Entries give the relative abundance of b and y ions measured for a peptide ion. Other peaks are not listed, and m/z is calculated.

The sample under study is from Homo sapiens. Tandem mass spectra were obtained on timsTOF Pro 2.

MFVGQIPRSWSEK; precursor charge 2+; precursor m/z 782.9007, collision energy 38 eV
m_z:279.116, height:923, ann:b2 / m_z:363.187, height:286, ann:y3 / m_z:378.185, height:346, ann:b3 / m_z:435.206, height:372, ann:b4 / m_z:563.265, height:278, ann:b5 / m_z:636.299, height:333, ann:y5 / m_z:676.349, height:363, ann:b6 / m_z:792.400, height:402, ann:y6
m_z:889.453, height:1000, ann:y7 / m_z:929.503, height:107, ann:b8 / m_z:1002.537, height:248, ann:y8 / m_z:1016.535, height:222, ann:b9 / m_z:1130.595, height:235, ann:y9 / m_z:1187.617, height:321, ann:y10 / m_z:1202.614, height:218, ann:b10 / m_z:1286.685, height:179, ann:y11
m_z:1289.646, height:137, ann:b11 / m_z:1418.688, height:38, ann:b12 / m_z:1433.754, height:158, ann:y12

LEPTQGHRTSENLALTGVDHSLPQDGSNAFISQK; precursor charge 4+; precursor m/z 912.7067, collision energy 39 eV
m_z:243.134, height:432, ann:b2 / m_z:362.203, height:662, ann:y3 / m_z:441.234, height:410, ann:b4 / m_z:475.287, height:540, ann:y4 / m_z:618.802, height:633, ann:b11(2+) / m_z:626.314, height:684, ann:b6 / m_z:646.318, height:813, ann:y12(2+) / m_z:675.823, height:777, ann:b12(2+)
m_z:693.393, height:583, ann:y6 / m_z:732.365, height:748, ann:b13(2+) / m_z:746.376, height:597, ann:y14(2+) / m_z:767.884, height:475, ann:b14(2+) / m_z:824.426, height:655, ann:b15(2+) / m_z:894.468, height:158, ann:y8 / m_z:903.461, height:1000, ann:b17(2+) / m_z:951.489, height:741, ann:y9
m_z:1000.987, height:554, ann:y19(2+) / m_z:1057.529, height:590, ann:y20(2+) / m_z:1066.516, height:489, ann:y10 / m_z:1079.038, height:568, ann:b20(2+) / m_z:1093.048, height:173, ann:y21(2+) / m_z:1122.554, height:590, ann:b21(2+) / m_z:1149.590, height:633, ann:y22(2+) / m_z:1179.096, height:273, ann:b22(2+)
m_z:1236.597, height:482, ann:b11 / m_z:1291.628, height:360, ann:y12 / m_z:1291.651, height:690, ann:b24(2+)

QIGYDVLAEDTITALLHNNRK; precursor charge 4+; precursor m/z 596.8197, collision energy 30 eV
m_z:533.809, height:788, ann:y9(2+) / m_z:590.352, height:506, ann:y10(2+) / m_z:640.875, height:1000, ann:y11(2+) / m_z:676.330, height:262, ann:b6 / m_z:698.389, height:938, ann:y12(2+) / m_z:762.910, height:837, ann:y13(2+) / m_z:789.414, height:438, ann:b7 / m_z:798.429, height:737, ann:y14(2+)
m_z:854.971, height:625, ann:y15(2+) / m_z:984.507, height:456, ann:b18(2+) / m_z:1066.612, height:213, ann:y9

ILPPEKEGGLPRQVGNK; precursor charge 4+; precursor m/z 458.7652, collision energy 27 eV
m_z:399.733, height:664, ann:y7(2+) / m_z:513.296, height:781, ann:y10(2+) / m_z:577.817, height:1000, ann:y11(2+) / m_z:641.865, height:876, ann:y12(2+) / m_z:701.405, height:708, ann:y6 / m_z:706.386, height:927, ann:y13(2+) / m_z:754.913, height:649, ann:y14(2+) / m_z:798.458, height:569, ann:y7
m_z:803.439, height:752, ann:y15(2+) / m_z:911.542, height:489, ann:y8 / m_z:968.564, height:591, ann:y9 / m_z:1154.628, height:891, ann:y11 / m_z:1282.723, height:467, ann:y12 / m_z:1411.765, height:73, ann:y13

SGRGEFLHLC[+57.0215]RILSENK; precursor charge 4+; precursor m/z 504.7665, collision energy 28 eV
m_z:317.651, height:489, ann:b6(2+) / m_z:390.198, height:534, ann:y3 / m_z:430.253, height:520, ann:y7(2+) / m_z:442.722, height:605, ann:b8(2+) / m_z:477.230, height:377, ann:y4 / m_z:487.226, height:498, ann:b5 / m_z:499.264, height:579, ann:b9(2+) / m_z:510.269, height:632, ann:y8(2+)
m_z:566.811, height:848, ann:y9(2+) / m_z:579.280, height:309, ann:b10(2+) / m_z:590.314, height:381, ann:y5 / m_z:634.294, height:1000, ann:b6 / m_z:635.340, height:587, ann:y10(2+) / m_z:691.882, height:426, ann:y11(2+) / m_z:703.398, height:372, ann:y6 / m_z:713.872, height:439, ann:b12(2+)
m_z:747.378, height:959, ann:b7 / m_z:813.930, height:282, ann:b14(2+) / m_z:878.452, height:686, ann:b15(2+) / m_z:884.437, height:54, ann:b8 / m_z:1019.530, height:327, ann:y8 / m_z:1132.614, height:345, ann:y9

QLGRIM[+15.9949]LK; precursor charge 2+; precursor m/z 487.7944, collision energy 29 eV
m_z:407.232, height:924, ann:y3 / m_z:520.316, height:953, ann:y4 / m_z:676.417, height:717, ann:y5 / m_z:715.392, height:557, ann:b6 / m_z:733.439, height:915, ann:y6 / m_z:828.476, height:264, ann:b7 / m_z:846.523, height:1000, ann:y7

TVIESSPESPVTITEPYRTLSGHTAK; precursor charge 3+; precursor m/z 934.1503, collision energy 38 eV
m_z:201.123, height:527, ann:b2 / m_z:314.207, height:361, ann:b3 / m_z:443.250, height:448, ann:b4 / m_z:513.278, height:394, ann:y5 / m_z:530.282, height:593, ann:b5 / m_z:600.310, height:245, ann:y6 / m_z:617.314, height:490, ann:b6 / m_z:680.354, height:299, ann:y12(2+)
m_z:837.944, height:440, ann:y15(2+) / m_z:930.441, height:249, ann:b9 / m_z:936.005, height:560, ann:y17(2+) / m_z:979.521, height:270, ann:y18(2+) / m_z:1092.568, height:1000, ann:y20(2+) / m_z:1136.084, height:626, ann:y21(2+) / m_z:1179.600, height:589, ann:y22(2+) / m_z:1244.122, height:452, ann:y23(2+)
m_z:1300.664, height:307, ann:y24(2+)

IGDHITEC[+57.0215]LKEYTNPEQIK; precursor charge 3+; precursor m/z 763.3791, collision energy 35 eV
m_z:388.255, height:586, ann:y3 / m_z:463.705, height:985, ann:b8(2+) / m_z:536.283, height:737, ann:b5 / m_z:584.295, height:669, ann:b10(2+) / m_z:614.351, height:579, ann:y5 / m_z:625.325, height:797, ann:y10(2+) / m_z:637.330, height:677, ann:b6 / m_z:648.816, height:602, ann:b11(2+)
m_z:728.394, height:180, ann:y6 / m_z:730.348, height:940, ann:b12(2+) / m_z:766.373, height:1000, ann:b7 / m_z:837.893, height:564, ann:b14(2+) / m_z:876.927, height:970, ann:y14(2+) / m_z:926.404, height:594, ann:b8 / m_z:933.469, height:669, ann:y15(2+) / m_z:992.505, height:301, ann:y8
m_z:1001.999, height:338, ann:y16(2+) / m_z:1039.488, height:759, ann:b9 / m_z:1071.512, height:947, ann:b18(2+) / m_z:1121.547, height:466, ann:y9

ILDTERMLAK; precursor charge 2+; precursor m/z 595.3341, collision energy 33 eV
m_z:227.175, height:718, ann:b2 / m_z:728.394, height:380, ann:b6 / m_z:747.418, height:307, ann:y6 / m_z:848.466, height:423, ann:y7 / m_z:859.434, height:620, ann:b7 / m_z:963.493, height:681, ann:y8 / m_z:972.518, height:1000, ann:b8 / m_z:1043.555, height:509, ann:b9
m_z:1076.577, height:362, ann:y9